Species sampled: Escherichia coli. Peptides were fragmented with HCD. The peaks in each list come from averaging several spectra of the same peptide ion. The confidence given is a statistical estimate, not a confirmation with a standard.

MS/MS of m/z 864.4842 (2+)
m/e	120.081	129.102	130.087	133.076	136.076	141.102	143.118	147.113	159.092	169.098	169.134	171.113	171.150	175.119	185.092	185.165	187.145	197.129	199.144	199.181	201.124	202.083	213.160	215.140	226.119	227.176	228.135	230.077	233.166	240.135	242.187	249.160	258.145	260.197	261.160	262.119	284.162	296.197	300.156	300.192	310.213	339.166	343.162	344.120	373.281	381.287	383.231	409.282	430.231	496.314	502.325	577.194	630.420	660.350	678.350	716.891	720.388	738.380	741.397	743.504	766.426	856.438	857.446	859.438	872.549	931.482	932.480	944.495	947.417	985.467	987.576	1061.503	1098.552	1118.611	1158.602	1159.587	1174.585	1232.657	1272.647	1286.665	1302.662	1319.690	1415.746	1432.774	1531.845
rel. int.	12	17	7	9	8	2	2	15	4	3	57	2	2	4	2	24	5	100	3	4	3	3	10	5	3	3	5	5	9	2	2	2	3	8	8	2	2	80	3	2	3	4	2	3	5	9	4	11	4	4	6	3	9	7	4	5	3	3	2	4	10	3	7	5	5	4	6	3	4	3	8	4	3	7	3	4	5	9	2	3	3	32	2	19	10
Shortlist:
1. PVVISNMDEIKELIK | near certain, 99%
Formula: C77H134N18O24S | Theoretical neutral mass: 1726.9539 Da | Matched intensity: 74% | Protein: PTS system glucose-specific EIIA component (crr, P69783) | Organism: Escherichia coli | Residues the ladder does not order: P1-V2
Peak labels:
129.10,y_1-H2O
130.09,y_1-NH3
147.11,y_1
169.13,a_2
171.15,internal VV-CO
185.17,internal VI-CO
197.13,b_2
199.14,internal VV
199.18,internal LI-CO
201.12,internal IS
202.08,internal SN
213.16,internal VI
227.18,internal LI
240.14,internal KE-H2O
242.19,y_2-H2O
258.15,internal KE
260.20,y_2
296.20,b_3
300.19,internal VIS
373.28,y_3
381.29,a_4
409.28,b_4
496.31,b_5
502.33,y_4
630.42,y_5
660.35,y_11++
678.35,b_12++
716.89,y_12++
741.40,b_7
743.50,y_6
766.43,y_13++
872.55,y_7
985.47,b_9
987.58,y_8
1098.55,b_10
1118.61,y_9
1232.66,y_10
1302.66,y_11-NH3
1319.69,y_11
1415.75,y_12-NH3
1432.77,y_12
1531.85,y_13